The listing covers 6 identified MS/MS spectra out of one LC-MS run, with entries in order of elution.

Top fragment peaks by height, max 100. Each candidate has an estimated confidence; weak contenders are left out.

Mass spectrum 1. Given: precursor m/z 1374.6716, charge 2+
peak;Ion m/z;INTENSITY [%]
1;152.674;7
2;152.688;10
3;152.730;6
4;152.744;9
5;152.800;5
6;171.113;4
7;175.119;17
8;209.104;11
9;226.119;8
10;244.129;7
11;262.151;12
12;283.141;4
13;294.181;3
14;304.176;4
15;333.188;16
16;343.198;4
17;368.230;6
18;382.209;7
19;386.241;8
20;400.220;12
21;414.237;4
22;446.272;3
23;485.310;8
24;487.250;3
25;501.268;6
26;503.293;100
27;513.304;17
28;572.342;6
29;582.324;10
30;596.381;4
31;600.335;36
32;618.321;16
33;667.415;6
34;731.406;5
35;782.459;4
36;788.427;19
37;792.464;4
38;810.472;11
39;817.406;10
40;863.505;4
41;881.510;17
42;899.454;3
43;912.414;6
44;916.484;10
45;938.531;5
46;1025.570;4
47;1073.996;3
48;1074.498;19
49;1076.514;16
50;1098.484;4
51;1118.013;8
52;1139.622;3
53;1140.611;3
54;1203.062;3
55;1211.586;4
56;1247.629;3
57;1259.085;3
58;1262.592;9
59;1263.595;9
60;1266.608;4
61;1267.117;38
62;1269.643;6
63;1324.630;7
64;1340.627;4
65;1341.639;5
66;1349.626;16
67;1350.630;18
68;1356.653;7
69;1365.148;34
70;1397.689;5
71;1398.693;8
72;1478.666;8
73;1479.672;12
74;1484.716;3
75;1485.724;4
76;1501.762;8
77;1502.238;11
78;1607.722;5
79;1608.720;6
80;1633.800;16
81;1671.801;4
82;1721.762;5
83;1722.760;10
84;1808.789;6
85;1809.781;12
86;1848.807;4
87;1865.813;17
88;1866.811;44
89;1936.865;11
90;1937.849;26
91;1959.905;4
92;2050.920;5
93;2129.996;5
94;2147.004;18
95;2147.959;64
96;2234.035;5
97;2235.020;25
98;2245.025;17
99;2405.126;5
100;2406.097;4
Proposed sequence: VDKGLSPLAGSN[Deamidated]EESWC[Carbamidomethyl]QGLDGLASR selected as M+1 (high)
Chemical formula: C115H183N33O43S; Protein match: Fructose-bisphosphate aldolase 3, chloroplastic (FBA3, Q9ZU52); Residues: 140-165; Species: Arabidopsis thaliana; Stretches of unproven order: none
Identified fragments: int GL at 171.11; y1 at 175.12; int DK at 244.13; y2 at 262.15; y3 at 333.19; b3 at 343.20; b4-H2O at 382.21; int KGLS at 386.24; b4 at 400.22; int DKGL at 414.24; y4 at 446.27; a5 at 485.31; y5 at 503.29; b5 at 513.30; a6 at 572.34; b6-H2O at 582.32; b6 at 600.34; y6 at 618.32; y7 at 731.41; y8 at 788.43; b8-H2O at 792.46; b8 at 810.47; b9-H2O at 863.51; b9 at 881.51; y9-NH3 at 899.45; y9 at 916.48; b10 at 938.53; b11 at 1025.57; y20++ at 1074.50; y10 at 1076.51; y21++ at 1118.01; b12 at 1140.61; y23++ at 1203.06; y11 at 1262.59; y11 isotope at 1263.60; y24++ at 1267.12; b13 at 1269.64; y25++ at 1324.63; y12 at 1349.63; y12 isotope at 1350.63; parent-H2O++ at 1365.15; b14 at 1398.69; y13 at 1478.67; y13 isotope at 1479.67; b15 at 1485.72; y14 at 1607.72; y14 isotope at 1608.72; b16 at 1671.80; y15 at 1722.76; y16 at 1809.78; y17-H2O at 1848.81; y17 at 1866.81; y18 at 1937.85; b18 at 1959.91; y19 at 2050.92; b20 at 2130.00; y20 at 2147.96; y21 at 2235.02; b21 at 2245.03; y23 at 2405.13

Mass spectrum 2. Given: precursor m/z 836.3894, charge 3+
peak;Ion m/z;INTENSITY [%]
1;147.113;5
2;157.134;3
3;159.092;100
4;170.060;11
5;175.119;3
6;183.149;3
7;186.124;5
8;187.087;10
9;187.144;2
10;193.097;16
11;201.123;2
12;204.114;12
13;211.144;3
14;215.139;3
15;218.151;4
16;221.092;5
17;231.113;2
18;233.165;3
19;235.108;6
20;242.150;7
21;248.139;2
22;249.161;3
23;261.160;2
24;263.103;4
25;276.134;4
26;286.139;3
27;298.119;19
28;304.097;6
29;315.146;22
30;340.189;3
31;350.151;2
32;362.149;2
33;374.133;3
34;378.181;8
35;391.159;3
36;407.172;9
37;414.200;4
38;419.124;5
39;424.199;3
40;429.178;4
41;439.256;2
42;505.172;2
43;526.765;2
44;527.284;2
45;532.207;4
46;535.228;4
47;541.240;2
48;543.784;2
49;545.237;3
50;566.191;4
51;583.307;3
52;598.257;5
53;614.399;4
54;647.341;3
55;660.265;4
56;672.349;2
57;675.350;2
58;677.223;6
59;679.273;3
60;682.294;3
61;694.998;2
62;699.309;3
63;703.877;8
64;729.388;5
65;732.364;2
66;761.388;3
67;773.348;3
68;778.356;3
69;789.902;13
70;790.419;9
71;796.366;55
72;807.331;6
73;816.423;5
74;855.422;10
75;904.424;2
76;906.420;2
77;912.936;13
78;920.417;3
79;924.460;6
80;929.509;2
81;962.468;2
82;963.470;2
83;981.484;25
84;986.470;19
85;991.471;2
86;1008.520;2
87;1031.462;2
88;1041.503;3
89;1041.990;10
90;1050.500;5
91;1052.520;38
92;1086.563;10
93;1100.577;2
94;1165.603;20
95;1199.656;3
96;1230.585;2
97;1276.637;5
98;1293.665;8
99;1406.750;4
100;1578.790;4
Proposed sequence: GYWQFDMGDLQIAGKPTGYC[Carbamidomethyl]AK selected as M+1 (very high)
Chemical formula: C113H164N28O33S2; Stretches of unproven order: G1-Y2, T17-G18
Identified fragments: y1 at 147.11; immonium W at 159.09; int GK at 186.12; a2 at 193.10; y2-NH3 at 201.12; y2 at 218.15; b2 at 221.09; int FD-CO at 235.11; int LQ at 242.15; int QF-CO at 248.14; int FD at 263.10; int QF at 276.13; int GDL at 286.14; int DMG at 304.10; int WQ at 315.15; int YW at 350.15; y3 at 378.18; int QFD at 391.16; b3 at 407.17; int GDLQ at 414.20; int DMGD at 419.12; y10++ at 526.77; b4 at 535.23; y4 at 541.24; y11++ at 583.31; y12++ at 647.34; b5 at 682.29; y6 at 699.31; y13++ at 703.88; y14++ at 761.39; y7-H2O at 778.36; y15++ at 789.90; y7 at 796.37; y16++ at 855.42; b16++ at 904.42; y17++ at 912.94; y8 at 924.46; y9-H2O at 963.47; y9 at 981.48; y18++ at 986.47; y19-H2O++ at 1041.50; y19-NH3++ at 1041.99; y19++ at 1050.50; y10 at 1052.52; y11 at 1165.60; y12-NH3 at 1276.64; y12 at 1293.67; y13 at 1406.75; y15 at 1578.79

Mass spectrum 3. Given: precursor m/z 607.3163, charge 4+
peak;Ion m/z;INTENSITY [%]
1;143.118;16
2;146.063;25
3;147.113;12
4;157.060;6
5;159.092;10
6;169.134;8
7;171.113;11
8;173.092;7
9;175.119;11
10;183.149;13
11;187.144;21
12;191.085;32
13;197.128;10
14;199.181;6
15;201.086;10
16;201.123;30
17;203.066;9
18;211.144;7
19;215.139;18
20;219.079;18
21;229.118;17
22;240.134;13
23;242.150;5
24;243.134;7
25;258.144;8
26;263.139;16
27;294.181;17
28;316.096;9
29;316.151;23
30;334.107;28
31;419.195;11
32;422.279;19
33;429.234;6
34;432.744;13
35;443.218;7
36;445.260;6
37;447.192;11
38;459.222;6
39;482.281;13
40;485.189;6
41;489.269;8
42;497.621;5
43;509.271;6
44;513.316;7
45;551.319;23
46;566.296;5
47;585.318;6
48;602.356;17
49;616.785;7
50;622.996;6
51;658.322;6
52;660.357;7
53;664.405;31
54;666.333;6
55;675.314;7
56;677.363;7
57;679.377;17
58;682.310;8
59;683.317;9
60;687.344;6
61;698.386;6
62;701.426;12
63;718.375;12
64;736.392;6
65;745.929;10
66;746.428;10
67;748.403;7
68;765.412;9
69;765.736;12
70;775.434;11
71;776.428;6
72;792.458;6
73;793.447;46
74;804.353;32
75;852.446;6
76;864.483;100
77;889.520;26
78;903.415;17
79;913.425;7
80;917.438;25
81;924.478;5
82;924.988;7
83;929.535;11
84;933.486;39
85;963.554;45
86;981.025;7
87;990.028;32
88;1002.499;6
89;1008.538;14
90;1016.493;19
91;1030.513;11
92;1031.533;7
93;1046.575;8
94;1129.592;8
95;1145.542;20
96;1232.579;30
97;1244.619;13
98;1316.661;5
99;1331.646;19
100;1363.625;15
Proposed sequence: MSDLIYRPEEEVVAELEKFK selected as M+1 (very high)
Chemical formula: C109H173N25O35S; Protein match: WD-40 repeat-containing protein MSI4 (MSI4, O22607); Residues: 478-497; Species: Arabidopsis thaliana; Stretches of unproven order: Y6-E11
Identified fragments: int VA-CO at 143.12; y1 at 147.11; int VA at 171.11; int AE-CO at 173.09; a2 at 191.09; int AE at 201.09; int DL-CO at 201.12; int SD at 203.07; int EL-CO at 215.14; b2 at 219.08; int DL at 229.12; int EK-H2O at 240.13; int EL at 243.13; int EK at 258.14; y2 at 294.18; b3-H2O at 316.10; int SDL at 316.15; b3 at 334.11; a4 at 419.20; y3 at 422.28; int SDLI at 429.23; y7++ at 432.74; int AELE at 443.22; b4 at 447.19; y8++ at 482.28; int PEEE at 485.19; y4 at 551.32; y16+++ at 660.36; y5 at 664.41; b11++ at 682.31; y18+++ at 736.39; y19+++ at 765.41; y6-H2O at 775.43; y6-NH3 at 776.43; y6 at 793.45; y7 at 864.48; y15-H2O++ at 924.48; y15++ at 933.49; y8 at 963.55; y16-H2O++ at 981.03; y16++ at 990.03; b17++ at 1002.50; y17++ at 1046.58; b11 at 1363.63

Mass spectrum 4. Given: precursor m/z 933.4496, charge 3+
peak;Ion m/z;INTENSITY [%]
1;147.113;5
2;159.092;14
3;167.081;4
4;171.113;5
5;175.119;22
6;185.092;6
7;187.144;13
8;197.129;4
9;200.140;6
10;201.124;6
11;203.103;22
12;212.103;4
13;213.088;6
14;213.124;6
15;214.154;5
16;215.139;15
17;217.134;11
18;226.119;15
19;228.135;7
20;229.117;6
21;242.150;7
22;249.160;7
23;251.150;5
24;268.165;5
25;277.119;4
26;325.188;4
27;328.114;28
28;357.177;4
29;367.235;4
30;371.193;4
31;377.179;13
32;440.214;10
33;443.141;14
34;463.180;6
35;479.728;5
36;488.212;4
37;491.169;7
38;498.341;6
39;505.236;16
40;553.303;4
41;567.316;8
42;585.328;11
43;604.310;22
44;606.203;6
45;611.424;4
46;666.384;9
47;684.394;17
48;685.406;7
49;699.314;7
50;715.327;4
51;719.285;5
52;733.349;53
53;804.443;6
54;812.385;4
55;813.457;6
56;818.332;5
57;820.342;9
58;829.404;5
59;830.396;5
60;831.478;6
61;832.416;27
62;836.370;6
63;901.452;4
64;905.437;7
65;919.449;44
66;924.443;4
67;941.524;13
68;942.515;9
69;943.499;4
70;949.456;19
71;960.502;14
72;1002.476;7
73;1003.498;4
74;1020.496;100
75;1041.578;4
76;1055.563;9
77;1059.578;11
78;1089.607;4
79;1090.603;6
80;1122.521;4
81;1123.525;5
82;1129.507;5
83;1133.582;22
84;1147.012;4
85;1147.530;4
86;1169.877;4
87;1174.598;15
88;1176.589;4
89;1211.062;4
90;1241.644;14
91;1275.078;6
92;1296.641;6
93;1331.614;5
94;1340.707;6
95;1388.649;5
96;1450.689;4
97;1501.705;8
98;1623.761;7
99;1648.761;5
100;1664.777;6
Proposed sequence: TLLGAEVFEVDPDDYITSVEVQSDR selected as M+1 (very high)
Chemical formula: C122H189N29O46; Stretches of unproven order: T1-L2, L3-E6, F8-E9, P12-D14, S23-D24
Identified fragments: int LG at 171.11; y1 at 175.12; int DP-CO at 185.09; a2 at 187.14; b2-H2O at 197.13; int VQ-CO at 200.14; int EV-CO at 201.12; int DP at 213.09; b2 at 215.14; int VQ at 228.14; int EV at 229.12; int LGA at 242.15; int FE at 277.12; int DPD at 328.11; int EVQ at 357.18; b4-H2O at 367.24; int LGAE at 371.19; y3 at 377.18; int DPDD at 443.14; y4-NH3 at 488.21; y4 at 505.24; b6-H2O at 567.32; b6 at 585.33; y5 at 604.31; b7-H2O at 666.38; b7 at 684.39; y6 at 733.35; y14++ at 812.39; b8-H2O at 813.46; y7 at 832.42; y8 at 919.45; b9 at 960.50; y9-H2O at 1002.48; y9 at 1020.50; b10 at 1059.58; y10 at 1133.58; b11 at 1174.60; y11 at 1296.64; b14 at 1501.71; y14 at 1623.76; b15 at 1664.78

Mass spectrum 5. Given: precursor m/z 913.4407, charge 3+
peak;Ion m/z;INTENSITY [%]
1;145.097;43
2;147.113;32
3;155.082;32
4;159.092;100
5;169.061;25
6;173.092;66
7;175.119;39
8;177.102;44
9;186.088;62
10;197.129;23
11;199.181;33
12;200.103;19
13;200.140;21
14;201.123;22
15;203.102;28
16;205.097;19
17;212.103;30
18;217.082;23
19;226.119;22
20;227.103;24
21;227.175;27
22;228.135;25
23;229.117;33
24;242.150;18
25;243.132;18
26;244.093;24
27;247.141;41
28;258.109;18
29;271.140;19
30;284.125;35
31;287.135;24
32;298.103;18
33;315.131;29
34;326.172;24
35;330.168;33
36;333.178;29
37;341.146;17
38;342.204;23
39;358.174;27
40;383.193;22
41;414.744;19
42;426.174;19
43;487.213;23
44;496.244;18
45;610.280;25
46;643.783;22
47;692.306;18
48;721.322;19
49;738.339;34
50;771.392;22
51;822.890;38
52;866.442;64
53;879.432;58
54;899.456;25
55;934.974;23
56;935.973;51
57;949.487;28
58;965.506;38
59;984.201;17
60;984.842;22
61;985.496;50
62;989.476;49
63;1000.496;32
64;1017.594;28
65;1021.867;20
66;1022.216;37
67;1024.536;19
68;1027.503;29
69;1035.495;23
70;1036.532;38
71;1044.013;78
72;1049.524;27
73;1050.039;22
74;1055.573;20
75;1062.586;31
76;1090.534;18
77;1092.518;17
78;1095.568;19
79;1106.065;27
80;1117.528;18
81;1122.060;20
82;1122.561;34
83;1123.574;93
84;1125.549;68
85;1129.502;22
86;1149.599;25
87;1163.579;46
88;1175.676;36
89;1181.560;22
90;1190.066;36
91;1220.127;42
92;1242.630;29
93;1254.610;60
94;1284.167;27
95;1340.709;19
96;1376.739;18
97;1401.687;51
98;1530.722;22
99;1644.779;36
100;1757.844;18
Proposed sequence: ATGQEYSELLNEFMSAVKQNYGEK selected as M+2 (very high)
Chemical formula: C119H182N30O42S; Stretches of unproven order: A1-T2, G3-Q4, G22-E23
Identified fragments: a2 at 145.10; y1 at 147.11; b2-H2O at 155.08; b2 at 173.09; b3-H2O at 212.10; int TGQ at 287.14; int GQE at 315.13; int SEL at 330.17; y3 at 333.18; b4-NH3 at 341.15; b4 at 358.17; b5 at 487.21; y4 at 496.24; y5 at 610.28; y6-NH3 at 721.32; y6 at 738.34; y14++ at 822.89; y7 at 866.44; y15++ at 879.43; y16++ at 935.97; y8 at 965.51; y17++ at 1000.50; y18-NH3++ at 1035.50; y9 at 1036.53; y18++ at 1044.01; b10 at 1092.52; y10 at 1123.57; y19++ at 1125.55; y20-NH3++ at 1181.56; y20++ at 1190.07; y11 at 1254.61; y12 at 1401.69; y13 at 1530.72; y14 at 1644.78; y15 at 1757.84

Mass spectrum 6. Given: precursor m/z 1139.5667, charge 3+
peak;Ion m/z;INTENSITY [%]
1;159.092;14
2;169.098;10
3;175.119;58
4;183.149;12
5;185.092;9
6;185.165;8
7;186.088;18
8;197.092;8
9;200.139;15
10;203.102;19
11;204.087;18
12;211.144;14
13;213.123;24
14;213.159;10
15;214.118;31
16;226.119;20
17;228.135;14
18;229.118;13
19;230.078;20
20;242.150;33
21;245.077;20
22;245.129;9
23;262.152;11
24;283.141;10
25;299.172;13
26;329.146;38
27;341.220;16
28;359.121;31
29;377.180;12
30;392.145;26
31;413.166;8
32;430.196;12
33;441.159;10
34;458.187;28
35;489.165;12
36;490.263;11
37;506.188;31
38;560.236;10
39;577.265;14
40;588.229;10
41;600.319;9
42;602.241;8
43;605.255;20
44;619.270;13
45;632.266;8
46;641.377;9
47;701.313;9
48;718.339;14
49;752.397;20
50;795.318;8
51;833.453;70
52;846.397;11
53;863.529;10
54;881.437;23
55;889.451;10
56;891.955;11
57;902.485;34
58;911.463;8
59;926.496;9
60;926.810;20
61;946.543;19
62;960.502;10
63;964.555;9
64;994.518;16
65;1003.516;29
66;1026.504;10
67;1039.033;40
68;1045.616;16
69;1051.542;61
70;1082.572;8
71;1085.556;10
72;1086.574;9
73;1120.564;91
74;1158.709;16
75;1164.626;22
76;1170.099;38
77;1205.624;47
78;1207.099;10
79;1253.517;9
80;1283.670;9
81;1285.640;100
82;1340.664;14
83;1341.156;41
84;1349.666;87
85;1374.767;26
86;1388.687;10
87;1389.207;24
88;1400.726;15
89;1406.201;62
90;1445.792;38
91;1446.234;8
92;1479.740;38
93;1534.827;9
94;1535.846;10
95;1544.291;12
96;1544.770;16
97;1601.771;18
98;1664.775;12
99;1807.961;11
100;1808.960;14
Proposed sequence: VNDEFLQC[Carbamidomethyl]AVYASDRSDAPLIGIEYVISDR selected as M+1 (very high)
Chemical formula: C149H231N39O51S; Stretches of unproven order: V1-N2, S13-D14, R15-D17, P19-L20, Y25-V26, S28-D29
Identified fragments: int AP at 169.10; y1 at 175.12; int PL-CO at 183.15; int VI-CO at 185.17; b2-NH3 at 197.09; int PL at 211.14; int VI at 213.16; b2 at 214.12; int ND at 230.08; int LQ at 242.15; int DE at 245.08; b3 at 329.15; int NDE at 359.12; y3 at 377.18; int DEF at 392.15; a4 at 430.20; b4-NH3 at 441.16; b4 at 458.19; y4 at 490.26; int NDEF at 506.19; a5 at 577.27; b5-NH3 at 588.23; b5 at 605.26; b6-NH3 at 701.31; b6 at 718.34; y6 at 752.40; b7 at 846.40; y7 at 881.44; y16++ at 902.49; y8 at 994.52; y18++ at 1003.52; y19++ at 1039.03; y9 at 1051.54; y20++ at 1120.56; y10 at 1164.63; y21++ at 1170.10; y22++ at 1205.62; y23++ at 1285.64; y24-H2O++ at 1340.66; y24-NH3++ at 1341.16; y24++ at 1349.67; y12 at 1374.77; y25++ at 1406.20; y13 at 1445.79; y26++ at 1479.74; y28++ at 1601.77

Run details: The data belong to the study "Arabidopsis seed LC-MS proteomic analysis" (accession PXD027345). Sample species: Arabidopsis thaliana. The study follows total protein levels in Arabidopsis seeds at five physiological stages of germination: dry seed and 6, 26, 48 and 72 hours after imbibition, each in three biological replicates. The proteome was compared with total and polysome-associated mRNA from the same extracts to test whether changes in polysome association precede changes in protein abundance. Freeze-dried seeds extracted in Tris/sucrose/KCl/MgCl2 buffer with cycloheximide and chloramphenicol; chloroform/methanol precipitation; tryptic digest; Oasis HLB SPE cleanup; nanoAcquity 2-D UPLC coupled to Q Exactive HF. Sample conditions: strain: Columbia-0; material: germinating seeds; genotype: wild type; extract: total protein, chloroform/methanol precipitation, tryptic digest. The proteins were cleaved with trypsin. The peptide ions were fragmented by HCD; the mass spectrometer was Q Exactive HF.